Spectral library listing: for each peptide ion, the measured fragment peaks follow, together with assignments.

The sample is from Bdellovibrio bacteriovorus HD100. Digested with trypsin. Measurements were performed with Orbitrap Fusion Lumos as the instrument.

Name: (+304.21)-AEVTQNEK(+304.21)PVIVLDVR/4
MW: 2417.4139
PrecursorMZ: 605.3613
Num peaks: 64
169.133 16
216.098 6
226.082 10
226.812 17
226.828 35
230.113 9
230.170 8
235.107 7
244.092 10
274.187 79 y2
301.695 11
305.214 47 whole tag
310.213 13 internal PVI
344.203 25
352.717 7
353.208 20
358.717 5
376.251 19 b1
388.287 62
405.259 5
406.262 18
409.281 7 internal PVIV
424.263 7
450.317 16
451.319 59
455.789 6 y8^2
461.305 5
476.757 5
477.299 7 a2
502.298 8 y4
505.293 100 b2
518.344 12
519.345 31
538.779 7
562.351 26
576.365 13 a3
579.358 10
580.362 39
601.367 23 y5
602.378 18
620.394 17
659.370 9
671.940 25 y9^2
676.392 20 internal NEK(+304.21)
687.399 22 b4-H2O
705.408 31 b4
714.450 45 y6
727.431 22
733.434 26
734.435 94
754.932 23 b8^2
793.483 13 y11^2
813.518 14 y7
819.525 7
833.468 14 b5
841.455 9
842.457 27
847.519 20
858.013 5
910.570 98 y8
970.519 5
975.579 5
1076.555 7 b7
1090.606 9
Match probability: 99%

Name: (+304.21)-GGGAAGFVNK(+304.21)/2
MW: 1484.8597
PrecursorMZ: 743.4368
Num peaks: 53
226.818 100
230.170 45
232.177 11
233.180 17
251.589 9
305.214 29 whole tag
348.258 10
376.251 36
427.203 9
450.318 15
451.320 68 y1
475.320 15
476.277 12 b3
504.307 10
547.312 12 b4
549.388 16
550.388 36
561.852 15
562.351 33
565.363 34 y2
575.347 17
612.386 9
618.351 15 b5
625.880 15
632.563 9
663.471 19
664.431 15 y3
675.373 14 b6
734.924 14 parent-NH3^2
745.382 13
783.950 28
784.449 44
804.148 10
822.440 28 b7
827.249 9
840.993 17
868.519 24 y5
890.522 15
921.512 27 b8
1026.614 11
1034.609 26
1037.121 19
1038.121 31
1053.551 10
1124.641 11 y9
1155.990 11
1221.812 9
1236.726 11
1324.738 51
1326.724 44
1327.747 28
1328.753 41
1331.769 20
Match probability: 99%

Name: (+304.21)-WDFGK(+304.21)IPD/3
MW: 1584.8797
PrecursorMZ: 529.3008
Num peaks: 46
120.081 13 imm. F
226.822 46
230.169 4
231.097 97 y2
233.180 2
302.676 2
305.214 27 whole tag
311.618 2
344.180 2 y3
369.200 3
388.287 28
405.314 2
451.319 3
463.299 4 a1
477.261 3
490.290 2
490.329 10 internal GK(+304.21)
491.293 7 b1
507.291 10
588.071 2
606.319 43 b2
607.861 44
621.361 6
621.859 100 b5^2
664.402 20
678.402 19 b6^2
700.870 2
745.337 2
750.490 2
752.428 3 internal DFGK(+304.21)
753.387 3 b3
810.408 9 b4
827.435 19
1010.542 2
1059.596 3
1081.580 8
1083.579 6
1084.582 8
1087.598 8
1166.667 2
1167.663 4
1168.661 4
1171.680 4
1194.663 3
1197.666 3
1634.148 2
Match probability: 99%

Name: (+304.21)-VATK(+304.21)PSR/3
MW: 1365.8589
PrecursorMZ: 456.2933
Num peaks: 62
226.811 6
226.826 25
230.169 9
232.176 3
233.183 2
245.123 5 y2-NH3
305.214 15 whole tag
323.225 5
324.165 2
342.176 17 y3-NH3
359.203 18 y3
376.288 7 a1
388.287 12
396.255 3 y4^2
404.282 17 b1
441.617 6
450.289 10 parent-H2O^3
451.319 4
475.319 10 b2
482.296 6 y6^2
490.839 10
504.838 36 b4^2
569.354 15
576.363 7 b3
593.390 7
594.853 7
595.856 8
596.877 11 b6^2
597.366 8
597.865 9
602.869 12
603.368 74
604.367 79
604.871 97
606.375 100
745.461 2
750.478 4
756.499 5
774.476 2 y4-NH3
791.496 3 y4
802.449 3
807.466 4
847.532 2
848.527 3
849.530 4
851.545 3
854.547 3
892.555 4 y5
946.564 5 y6-NH3
963.587 16 y6
973.557 5
976.562 3
979.578 3
980.577 4
981.578 5
1044.592 45
1048.592 36
1050.611 46
1052.619 40
1054.624 37
1056.623 42
1058.626 32
Match probability: 99%

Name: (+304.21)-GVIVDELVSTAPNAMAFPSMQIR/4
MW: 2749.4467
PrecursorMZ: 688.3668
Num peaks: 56
115.551 3
120.080 18 imm. F
124.169 4
163.894 4
175.119 5 y1
212.102 10 internal PN
215.102 9 internal VD
226.814 57
226.830 35
245.076 14 internal DE
269.648 4
283.139 25 internal APN
321.156 4
337.232 7
344.144 4 internal VDE
354.177 6 internal APNA
355.071 4
357.066 6
361.027 5
366.196 11 y6^2
394.745 10
422.750 4
446.778 3
451.319 14
459.265 16
461.303 23 b2
476.990 5
485.217 7 internal PNAMA
506.236 5
515.807 10
542.253 5
547.301 4 y4
565.342 10
573.386 6
574.386 54 b3
606.361 5
634.331 10 y5
637.383 7
673.455 28 b4
699.425 6
708.418 7
714.358 6 y6-NH3
720.552 4
731.384 100 y6
745.284 6
788.481 35 b5
789.211 4
878.451 34 y7
917.522 68 b6
949.487 28 y8
1030.611 19 b7
1080.531 16 y9
1129.673 7 b8
1151.579 6
1266.617 4
1362.668 10 y12
Match probability: 99%